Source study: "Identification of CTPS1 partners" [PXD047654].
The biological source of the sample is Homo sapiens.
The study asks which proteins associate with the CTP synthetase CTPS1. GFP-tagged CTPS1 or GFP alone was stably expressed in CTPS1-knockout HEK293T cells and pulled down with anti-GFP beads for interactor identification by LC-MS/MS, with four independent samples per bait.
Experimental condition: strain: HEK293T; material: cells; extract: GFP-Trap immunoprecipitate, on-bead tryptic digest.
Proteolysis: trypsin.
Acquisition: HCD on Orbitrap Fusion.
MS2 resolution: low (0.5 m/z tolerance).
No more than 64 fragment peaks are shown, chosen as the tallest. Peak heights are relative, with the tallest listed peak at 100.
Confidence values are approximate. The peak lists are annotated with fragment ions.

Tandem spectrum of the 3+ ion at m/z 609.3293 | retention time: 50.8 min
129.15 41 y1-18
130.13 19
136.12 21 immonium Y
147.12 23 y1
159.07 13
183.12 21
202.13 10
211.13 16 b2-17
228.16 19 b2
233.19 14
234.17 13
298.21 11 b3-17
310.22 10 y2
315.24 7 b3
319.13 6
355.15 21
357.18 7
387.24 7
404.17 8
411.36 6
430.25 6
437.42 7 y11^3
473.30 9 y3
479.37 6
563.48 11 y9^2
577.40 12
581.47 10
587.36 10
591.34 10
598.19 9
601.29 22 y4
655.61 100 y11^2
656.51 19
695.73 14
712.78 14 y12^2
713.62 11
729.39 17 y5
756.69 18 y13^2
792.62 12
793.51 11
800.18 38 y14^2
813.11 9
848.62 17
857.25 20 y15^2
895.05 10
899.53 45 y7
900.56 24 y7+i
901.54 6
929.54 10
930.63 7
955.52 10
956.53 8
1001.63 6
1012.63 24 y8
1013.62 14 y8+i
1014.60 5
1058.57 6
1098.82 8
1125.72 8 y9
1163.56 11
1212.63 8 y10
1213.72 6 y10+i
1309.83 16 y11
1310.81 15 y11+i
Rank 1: LNSSDPSLIGLKQYYK [confident]
PTMs: none | Precursor mass error: +2.1 ppm | Source protein: Probable ATP-dependent RNA helicase DDX20 (DDX20, Q9UHI6) | Location: 266-281 | Precursor neutral mass: 1824.966 Da | Residues whose order the peaks leave open: G10-L11